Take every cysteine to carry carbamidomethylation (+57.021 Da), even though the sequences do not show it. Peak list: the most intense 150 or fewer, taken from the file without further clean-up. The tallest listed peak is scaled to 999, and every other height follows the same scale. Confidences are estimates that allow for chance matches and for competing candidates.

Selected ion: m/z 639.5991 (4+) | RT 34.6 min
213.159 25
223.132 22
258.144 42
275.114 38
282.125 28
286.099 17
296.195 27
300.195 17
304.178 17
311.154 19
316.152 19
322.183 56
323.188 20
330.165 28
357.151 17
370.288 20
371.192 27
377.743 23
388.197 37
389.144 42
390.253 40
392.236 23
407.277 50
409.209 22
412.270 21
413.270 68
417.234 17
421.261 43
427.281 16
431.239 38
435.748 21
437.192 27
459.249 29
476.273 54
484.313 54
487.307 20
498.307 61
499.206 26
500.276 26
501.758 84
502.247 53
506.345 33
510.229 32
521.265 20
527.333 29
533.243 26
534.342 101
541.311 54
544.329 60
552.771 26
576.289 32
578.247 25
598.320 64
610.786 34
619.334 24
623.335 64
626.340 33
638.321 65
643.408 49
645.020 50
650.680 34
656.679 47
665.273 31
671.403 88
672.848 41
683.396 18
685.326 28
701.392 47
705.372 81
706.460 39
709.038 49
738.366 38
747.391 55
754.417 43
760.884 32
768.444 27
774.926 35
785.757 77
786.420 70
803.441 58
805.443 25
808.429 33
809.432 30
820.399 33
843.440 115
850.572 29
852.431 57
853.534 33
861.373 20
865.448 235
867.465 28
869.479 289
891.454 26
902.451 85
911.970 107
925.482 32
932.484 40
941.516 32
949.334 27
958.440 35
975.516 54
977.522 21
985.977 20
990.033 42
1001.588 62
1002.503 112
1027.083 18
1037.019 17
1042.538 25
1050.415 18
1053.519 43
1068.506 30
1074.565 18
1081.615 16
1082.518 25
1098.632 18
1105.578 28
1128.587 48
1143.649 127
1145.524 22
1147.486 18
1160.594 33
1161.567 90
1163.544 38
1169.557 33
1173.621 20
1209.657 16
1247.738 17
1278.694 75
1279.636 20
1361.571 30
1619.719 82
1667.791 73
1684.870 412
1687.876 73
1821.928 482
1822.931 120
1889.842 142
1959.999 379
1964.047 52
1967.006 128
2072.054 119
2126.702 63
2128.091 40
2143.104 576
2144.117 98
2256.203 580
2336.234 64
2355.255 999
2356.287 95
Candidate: TVVLAIHHPLLSNGTHGGQFSLEK, probability 90%
Modifications: none | Molecular formula: C115H183N33O33 | Precursor mass error: +0.7 ppm | Share of listed intensity explained: 45% | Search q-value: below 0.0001 | From protein: Calcineurin-like phosphoesterase (SAMN05444388_102505, A0A1M5JGP1) | Protein's organism: Flavobacterium johnsoniae | Residues whose order the peaks leave open: T1-V2, I6-H7, P9-T15, G18-Q19, S21-K24
Annotation:
| m/z | ion |
|---|---|
| 213.159 | VL internal |
| 258.144 | y2-H2O |
| 300.195 | b3 |
| 330.165 | SLE internal |
| 413.270 | b4 |
| 459.249 | y4-NH3 |
| 476.273 | y4 |
| 484.313 | b5 |
| 501.758 | y9 2+ |
| 623.335 | y5 |
| 645.020 | b19 3+ |
| 768.444 | b15-H2O 2+ |
| 785.757 | y22 3+ |
| 808.429 | y7 |
| 809.432 | y7 isotope |
| 865.448 | y8 |
| 902.451 | y17-H2O 2+ |
| 1002.503 | y9 |
| 1128.587 | y21 2+ |
| 1684.870 | y16 |
| 1821.928 | y17 |
| 1822.931 | y17 isotope |
| 2072.054 | y19 |
| 2143.104 | y20 |
| 2144.117 | y20 isotope |
| 2256.203 | y21 |
| 2355.255 | y22 |

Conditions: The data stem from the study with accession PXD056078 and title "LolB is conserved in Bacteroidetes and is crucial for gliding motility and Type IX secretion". Taxon: Flavobacterium johnsoniae. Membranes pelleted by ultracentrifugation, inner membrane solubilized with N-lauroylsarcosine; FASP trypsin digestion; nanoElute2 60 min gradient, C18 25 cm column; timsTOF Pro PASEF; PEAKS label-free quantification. Protease used: trypsin. Recorded on timsTOF Pro.